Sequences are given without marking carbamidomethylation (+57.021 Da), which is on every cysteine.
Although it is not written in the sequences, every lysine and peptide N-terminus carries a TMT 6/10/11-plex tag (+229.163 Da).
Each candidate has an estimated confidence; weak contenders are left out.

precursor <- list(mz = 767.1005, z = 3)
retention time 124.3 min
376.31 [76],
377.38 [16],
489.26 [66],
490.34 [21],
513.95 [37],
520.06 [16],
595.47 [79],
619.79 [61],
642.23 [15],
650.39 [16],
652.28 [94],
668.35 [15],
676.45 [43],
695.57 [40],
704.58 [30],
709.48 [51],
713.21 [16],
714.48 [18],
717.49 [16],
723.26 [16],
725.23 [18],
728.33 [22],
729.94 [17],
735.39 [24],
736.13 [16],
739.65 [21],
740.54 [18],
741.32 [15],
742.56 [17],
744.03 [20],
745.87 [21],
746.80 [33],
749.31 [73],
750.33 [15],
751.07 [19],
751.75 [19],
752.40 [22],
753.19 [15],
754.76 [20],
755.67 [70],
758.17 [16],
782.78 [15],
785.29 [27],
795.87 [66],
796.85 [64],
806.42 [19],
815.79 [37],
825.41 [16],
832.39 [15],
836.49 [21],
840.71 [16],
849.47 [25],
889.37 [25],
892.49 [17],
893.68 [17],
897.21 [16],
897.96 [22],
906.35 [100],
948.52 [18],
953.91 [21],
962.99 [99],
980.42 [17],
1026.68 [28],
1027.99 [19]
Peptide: QQQWLLYLSNSGYLK
How sure: almost certain, 99%
Mods: only the fixed ones; Calculated mass: 2298.2778 Da; Precursor error: +0.8 ppm; Intensity explained: 39%; Protein's organism: Homo sapiens; Order not fixed by the main ion series: Q1-L6, L8-S9, G12-Y13
Fragment matches: 376.31 is y1; 377.38 is y1 isotope; 489.26 is y2; 490.34 is y2 isotope; 595.47 is b7++; 652.28 is y3 or b8++; 695.57 is b9++; 709.48 is y4; 752.40 is b10++; 795.87 is b11++; 892.49 is y6-H2O; 906.35 is b13++; 962.99 is b14++; 1026.68 is b6

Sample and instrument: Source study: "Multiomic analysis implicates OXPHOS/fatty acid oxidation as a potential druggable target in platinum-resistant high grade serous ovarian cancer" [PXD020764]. Species of origin: Homo sapiens. Digestion enzyme: trypsin. The measurements used Orbitrap Fusion as the mass spectrometer and CID for fragmentation. Fragment masses are of low resolution, good to about 0.5 m/z.